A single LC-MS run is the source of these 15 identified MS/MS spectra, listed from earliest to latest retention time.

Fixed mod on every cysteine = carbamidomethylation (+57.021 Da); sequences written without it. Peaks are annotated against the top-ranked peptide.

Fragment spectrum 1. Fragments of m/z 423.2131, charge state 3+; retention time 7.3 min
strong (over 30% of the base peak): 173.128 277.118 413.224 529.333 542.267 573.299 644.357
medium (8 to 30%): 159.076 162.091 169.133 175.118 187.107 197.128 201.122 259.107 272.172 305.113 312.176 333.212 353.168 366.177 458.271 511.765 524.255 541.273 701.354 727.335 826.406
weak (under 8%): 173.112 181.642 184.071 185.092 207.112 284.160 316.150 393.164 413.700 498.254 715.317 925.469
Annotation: 826.406 = y(7); 727.335 = y(6); 159.076 = b(2); 511.765 = y(9)²⁺; 541.273 = y(4); 925.469 = y(8); 413.700 = y(7)²⁺
Ranking:
#1 SASPVVGEHQEK - 0.90
Chemical formula: C53H86N16O20
Precursor error: -2.3 ppm
Protein match: Serine/threonine-protein kinase KIN2 (KIN2, P13186)
Observed mass: 1266.617 Da

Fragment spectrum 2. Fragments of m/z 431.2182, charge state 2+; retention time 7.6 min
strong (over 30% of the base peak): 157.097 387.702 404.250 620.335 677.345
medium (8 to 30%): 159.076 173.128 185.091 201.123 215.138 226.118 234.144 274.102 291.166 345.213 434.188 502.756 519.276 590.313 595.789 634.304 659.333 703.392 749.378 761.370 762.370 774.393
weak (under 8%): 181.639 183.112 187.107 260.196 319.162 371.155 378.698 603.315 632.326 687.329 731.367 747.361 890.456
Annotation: 677.345 = y(7); 387.702 = y(8)²⁺; 157.097 = a(2); 404.250 = y(4); 185.091 = b(2); 590.313 = y(6); 291.166 = y(3); 519.276 = y(5); 159.076 = SA internal; 659.333 = y(7)-H2O; 234.144 = y(2); 774.393 = y(8); 274.102 = SAD internal; 371.155 = PSAD internal; 378.698 = y(8)-H2O²⁺
Ranking:
#1 SPSADIGSK - 0.99
Chemical formula: C35H60N10O15
Precursor error: -2.5 ppm
Protein match: Chromo domain-containing protein 1 (CHD1, P32657)
Observed mass: 860.422 Da

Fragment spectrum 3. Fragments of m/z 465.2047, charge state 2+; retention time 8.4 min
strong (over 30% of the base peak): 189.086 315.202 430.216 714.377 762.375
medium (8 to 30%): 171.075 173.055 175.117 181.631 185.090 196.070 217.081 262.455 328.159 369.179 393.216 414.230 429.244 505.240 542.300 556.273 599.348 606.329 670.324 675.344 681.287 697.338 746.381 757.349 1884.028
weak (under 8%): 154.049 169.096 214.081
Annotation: 670.324 = y(5); 757.349 = y(6); 556.273 = y(4); 173.055 = b(2); 393.216 = y(3)
Ranking:
#1 DGSNYM[+15.9949]VK - 0.90
Chemical formula: C38H60N10O15S
Precursor error: -1.3 ppm
Protein match: Sporulation protein RMD1 (RMD1, Q03441)
Observed mass: 928.395 Da

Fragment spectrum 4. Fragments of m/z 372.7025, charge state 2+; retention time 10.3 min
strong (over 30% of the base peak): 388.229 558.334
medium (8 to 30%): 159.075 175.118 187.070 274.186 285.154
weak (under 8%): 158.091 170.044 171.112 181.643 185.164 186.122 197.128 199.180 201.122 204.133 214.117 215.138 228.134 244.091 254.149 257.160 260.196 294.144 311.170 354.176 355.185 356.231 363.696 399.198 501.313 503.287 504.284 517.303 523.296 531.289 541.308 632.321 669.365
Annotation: 558.334 = y(5); 388.229 = y(3); 159.075 = a(2); 175.118 = y(1); 187.070 = b(2); 274.186 = y(2); 285.154 = GIN internal; 501.313 = y(4); 244.091 = b(3); 186.122 = NV-CO internal; 257.160 = y(2)-NH3; 541.308 = y(5)-NH3; 669.365 = y(6)-H2O; 158.091 = y(1)-NH3; 214.117 = NV internal; 171.112 = GI internal; 228.134 = IN internal; 363.696 = precursor-H2O²⁺
Ranking:
#1 GEGINVR - 0.99
Chemical formula: C30H53N11O11
Precursor error: -2.9 ppm
Observed mass: 743.390 Da

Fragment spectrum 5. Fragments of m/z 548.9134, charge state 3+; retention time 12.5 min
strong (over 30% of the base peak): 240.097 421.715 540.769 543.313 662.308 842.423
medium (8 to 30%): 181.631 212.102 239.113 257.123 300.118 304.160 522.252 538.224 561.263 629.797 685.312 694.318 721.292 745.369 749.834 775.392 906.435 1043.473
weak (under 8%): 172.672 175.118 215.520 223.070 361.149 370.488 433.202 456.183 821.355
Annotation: 240.097 = b(2)-H2O; 662.308 = y(5); 775.392 = y(6); 522.252 = y(8)²⁺; 685.312 = y(11)-H2O²⁺; 629.797 = y(10)²⁺; 694.318 = y(11)²⁺; 906.435 = y(7); 721.292 = b(6)-H2O; 749.834 = y(12)-NH3²⁺; 304.160 = y(2); 561.263 = y(4); 433.202 = y(3); 361.149 = b(6)-H2O²⁺; 175.118 = y(1)
Ranking:
#1 EQESQHMLTQEER - 0.99
Chemical formula: C65H105N21O27S
Precursor error: -1.6 ppm
Protein match: Vacuolar protein sorting-associated protein 72 (VPS72, Q03388)
Observed mass: 1643.718 Da

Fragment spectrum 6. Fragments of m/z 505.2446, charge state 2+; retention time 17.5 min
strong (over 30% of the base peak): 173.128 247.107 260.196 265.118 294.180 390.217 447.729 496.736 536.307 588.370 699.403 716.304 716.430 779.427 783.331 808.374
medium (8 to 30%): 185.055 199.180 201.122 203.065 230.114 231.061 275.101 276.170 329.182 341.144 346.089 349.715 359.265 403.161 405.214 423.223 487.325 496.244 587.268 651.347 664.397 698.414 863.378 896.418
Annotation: 294.180 = y(2); 390.217 = y(6)²⁺; 536.307 = y(4); 779.427 = y(6); 716.304 = b(6); 447.729 = y(7)²⁺; 496.736 = precursor-NH3²⁺; 203.065 = a(2); 496.244 = precursor-H2O²⁺; 231.061 = b(2); 664.397 = y(5); 863.378 = b(7); 405.214 = y(3)-H2O; 587.268 = b(5); 423.223 = y(3); 276.170 = y(2)-H2O; 346.089 = b(3)
Ranking:
#1 DDDKLEFK - 0.99
Chemical formula: C44H68N10O17
Precursor error: -1.7 ppm
Protein match: Probable ERAD-associated E3 ubiquitin-protein ligase ASI1 (ASI3, P53983)
Observed mass: 1008.475 Da

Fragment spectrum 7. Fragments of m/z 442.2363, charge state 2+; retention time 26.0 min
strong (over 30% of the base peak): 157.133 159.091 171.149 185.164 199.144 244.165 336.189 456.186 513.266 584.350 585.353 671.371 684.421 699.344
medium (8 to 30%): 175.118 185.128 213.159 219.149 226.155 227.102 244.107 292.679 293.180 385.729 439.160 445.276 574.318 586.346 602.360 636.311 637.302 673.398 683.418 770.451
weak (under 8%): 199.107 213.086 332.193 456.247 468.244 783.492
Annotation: 244.165 = y(2); 699.344 = y(6); 157.133 = a(2); 159.091 = imm. W; 513.266 = y(5); 456.186 = WGPD internal; 185.128 = b(2); 226.155 = y(2)-H2O; 456.247 = y(4)
Ranking:
#1 AIWGPDPK - 0.99
Chemical formula: C42H62N10O11
Precursor error: -2.2 ppm
Protein match: Vacuolar protein-sorting-associated protein 24 (VPS24, P36095)
Observed mass: 882.458 Da

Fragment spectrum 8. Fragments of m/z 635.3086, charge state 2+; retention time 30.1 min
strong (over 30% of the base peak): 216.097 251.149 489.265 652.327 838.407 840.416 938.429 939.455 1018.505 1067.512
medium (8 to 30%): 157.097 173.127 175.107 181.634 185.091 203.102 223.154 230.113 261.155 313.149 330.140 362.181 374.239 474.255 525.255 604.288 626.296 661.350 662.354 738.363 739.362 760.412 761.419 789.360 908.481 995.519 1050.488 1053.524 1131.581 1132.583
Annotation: 939.455 = y(7); 838.407 = y(6); 652.327 = y(5); 1067.512 = y(8); 489.265 = y(4); 261.155 = y(2); 1050.488 = y(8)-NH3; 525.255 = y(8)-H2O²⁺; 626.296 = precursor-H2O²⁺; 175.107 = a(2); 203.102 = b(2); 185.091 = b(2)-H2O; 374.239 = y(3); 313.149 = b(3)-H2O; 230.113 = TQ internal
Ranking:
#1 TTQTWYDINK - 0.99
Chemical formula: C57H84N14O19
Precursor error: -0.8 ppm
Protein match: Transcriptional regulatory protein DEP1 (DEP1, P31385)
Observed mass: 1268.603 Da

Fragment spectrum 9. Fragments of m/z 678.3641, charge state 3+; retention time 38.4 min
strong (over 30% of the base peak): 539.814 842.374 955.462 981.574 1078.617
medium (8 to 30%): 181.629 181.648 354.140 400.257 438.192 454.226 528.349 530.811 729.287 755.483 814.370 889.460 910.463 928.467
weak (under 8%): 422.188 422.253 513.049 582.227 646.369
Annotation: 539.814 = y(10)²⁺; 955.462 = b(9); 842.374 = b(8); 981.574 = y(9); 1078.617 = y(10); 400.257 = y(4); 729.287 = b(7); 755.483 = y(7); 454.226 = PENI internal; 530.811 = y(10)-H2O²⁺; 528.349 = y(5); 582.227 = b(6)
Ranking:
#1 DTGNHGFLLPPENIKPVGK - 0.90
Chemical formula: C92H145N25O27
Precursor error: -1.8 ppm
Protein match: Inactive metallocarboxypeptidase ECM14 (ECM14, P38836)
Observed mass: 2032.070 Da

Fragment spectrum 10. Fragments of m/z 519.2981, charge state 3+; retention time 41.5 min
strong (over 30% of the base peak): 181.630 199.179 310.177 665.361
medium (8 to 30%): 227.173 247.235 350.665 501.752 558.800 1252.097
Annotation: 199.179 = a(2); 665.361 = y(11)²⁺; 310.177 = y(2); 501.752 = y(8)²⁺; 227.173 = b(2)
Ranking:
#1 ILLTINNHDLVYK - 0.90
Chemical formula: C72H118N18O20
Precursor error: -2.9 ppm
Protein match: Vacuolar membrane protein PEP3 (PEP3, P27801)
Observed mass: 1554.872 Da

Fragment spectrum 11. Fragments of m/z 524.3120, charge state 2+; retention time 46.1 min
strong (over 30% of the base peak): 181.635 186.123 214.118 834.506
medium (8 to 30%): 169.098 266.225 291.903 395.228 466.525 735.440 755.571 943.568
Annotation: 186.123 = a(2); 834.506 = y(7); 214.118 = b(2); 395.228 = y(3); 735.440 = y(6)
Ranking:
#1 NVVNLITFK - 0.90
Chemical formula: C49H82N12O13
Precursor error: -2.8 ppm
Protein match: FAS1 domain-containing protein YDR262W (YDR262W, Q12331)
Observed mass: 1046.609 Da

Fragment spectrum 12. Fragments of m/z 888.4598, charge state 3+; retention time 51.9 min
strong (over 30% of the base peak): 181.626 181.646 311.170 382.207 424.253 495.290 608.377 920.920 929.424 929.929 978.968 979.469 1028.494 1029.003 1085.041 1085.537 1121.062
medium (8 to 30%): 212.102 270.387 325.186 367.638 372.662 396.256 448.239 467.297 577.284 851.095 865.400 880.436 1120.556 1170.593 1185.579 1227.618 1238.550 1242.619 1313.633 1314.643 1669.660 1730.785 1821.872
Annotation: 1029.003 = y(20)²⁺+i; 979.469 = y(19)²⁺+i; 495.290 = b(5); 1085.537 = y(21)²⁺+i; 1028.494 = y(20)²⁺; 1121.062 = y(22)²⁺+i; 978.968 = y(19)²⁺; 382.207 = PNVA internal; 1085.041 = y(21)²⁺; 929.929 = y(18)²⁺+i; 311.170 = PNV internal; 920.920 = y(18)-NH3²⁺; 424.253 = b(4); 608.377 = b(6); 929.424 = y(18)²⁺; 212.102 = PN internal; 325.186 = b(3); 865.400 = y(17)²⁺; 396.256 = a(4); 1120.556 = y(22)²⁺; 1242.619 = y(12); 880.436 = y(8); 577.284 = y(5); 1314.643 = y(13)+i; 1313.633 = y(13); 1185.579 = y(11); 467.297 = a(5); 448.239 = y(4)
Ranking:
#1 LPNVAIVVQGETEAGPHAFGVETAEK - 0.99
Chemical formula: C118H187N31O39
Precursor error: -1.0 ppm
Protein match: TATA-binding protein-associated factor MOT1 (MOT1, P32333)
Observed mass: 2662.358 Da

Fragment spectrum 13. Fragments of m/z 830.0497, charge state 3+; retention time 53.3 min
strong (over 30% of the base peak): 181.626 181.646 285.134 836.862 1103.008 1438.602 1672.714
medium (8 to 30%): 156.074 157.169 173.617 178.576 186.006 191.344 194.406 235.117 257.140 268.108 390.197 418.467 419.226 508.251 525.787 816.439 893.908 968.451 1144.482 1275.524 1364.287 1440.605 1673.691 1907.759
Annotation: 285.134 = b(2); 836.862 = y(13)²⁺; 1672.714 = y(13); 1438.602 = y(11); 1275.524 = y(10); 1144.482 = y(9); 257.140 = a(2); 390.197 = y(3); 525.787 = b(9)²⁺; 968.451 = b(16)²⁺; 816.439 = b(7); 235.117 = PH internal
Ranking:
#1 FHSLFALPHYMSFQNDYNEK - 0.90
Chemical formula: C116H158N28O32S
Precursor error: -1.8 ppm
Protein match: Transmembrane E3 ubiquitin-protein ligase 1 (TUL1, P36096)
Observed mass: 2487.127 Da

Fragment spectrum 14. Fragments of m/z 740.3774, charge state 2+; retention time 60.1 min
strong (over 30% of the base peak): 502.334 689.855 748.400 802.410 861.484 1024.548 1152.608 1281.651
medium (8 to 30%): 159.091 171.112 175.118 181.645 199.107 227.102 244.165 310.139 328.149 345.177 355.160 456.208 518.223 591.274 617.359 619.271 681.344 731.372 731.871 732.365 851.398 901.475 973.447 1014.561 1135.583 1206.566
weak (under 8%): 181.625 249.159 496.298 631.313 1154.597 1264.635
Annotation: 1024.548 = y(8); 861.484 = y(7); 748.400 = y(6); 1152.608 = y(9); 1281.651 = y(10); 689.855 = y(11)²⁺; 502.334 = y(4); 617.359 = y(5); 199.107 = b(2); 456.208 = b(4); 171.112 = a(2); 355.160 = PEQ internal; 328.149 = b(3); 175.118 = y(1); 619.271 = b(5); 1135.583 = y(9)-NH3; 227.102 = PE internal; 310.139 = b(3)-H2O; 681.344 = y(11)-NH3²⁺; 518.223 = PEQY internal; 731.871 = precursor-NH3²⁺; 731.372 = precursor-H2O²⁺; 591.274 = a(5)
Ranking:
#1 TPEQYIMDTLLR - 0.99
Chemical formula: C65H106N16O21S
Precursor error: -2.5 ppm
Protein match: U3 small nucleolar RNA-associated protein 12 (DIP2, Q12220)
Observed mass: 1478.740 Da

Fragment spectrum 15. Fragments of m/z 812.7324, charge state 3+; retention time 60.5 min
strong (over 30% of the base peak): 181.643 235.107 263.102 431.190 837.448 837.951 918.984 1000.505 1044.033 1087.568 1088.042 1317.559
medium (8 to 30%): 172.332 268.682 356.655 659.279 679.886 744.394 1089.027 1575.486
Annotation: 1088.042 = b(18)²⁺; 1087.568 = y(18)²⁺; 235.107 = a(2); 837.951 = y(14)²⁺+i; 918.984 = y(15)²⁺; 837.448 = y(14)²⁺; 1044.033 = y(17)²⁺; 1000.505 = y(16)²⁺; 263.102 = b(2); 744.394 = y(12)²⁺; 679.886 = y(11)²⁺
Ranking:
#1 DFSSYYSVERDPLQNFIISR - 0.90
Chemical formula: C110H162N28O35
Precursor error: -0.2 ppm
Protein match: Uncharacterized protein YMR209C (YMR209C, Q03648)
Observed mass: 2435.175 Da

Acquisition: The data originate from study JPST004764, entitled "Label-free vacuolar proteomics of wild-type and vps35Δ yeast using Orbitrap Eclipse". The biological source of the sample is Saccharomyces cerevisiae. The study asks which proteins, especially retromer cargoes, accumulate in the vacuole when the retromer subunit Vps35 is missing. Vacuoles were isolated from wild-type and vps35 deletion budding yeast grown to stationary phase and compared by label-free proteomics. Vacuole isolation from stationary-phase cells; digestion with the Preomics iST kit; label-free DDA on an Orbitrap Eclipse with FAIMS (-45/-65 V); Proteome Discoverer search against UniProt yeast, 1% FDR. The sample: strain: BY4741; material: isolated vacuoles; genotype: vps35 deletion; time: stationary phase. Proteins were subjected to digestion with trypsin. Mass spectrometer: Orbitrap Eclipse. Fragmentation method: HCD.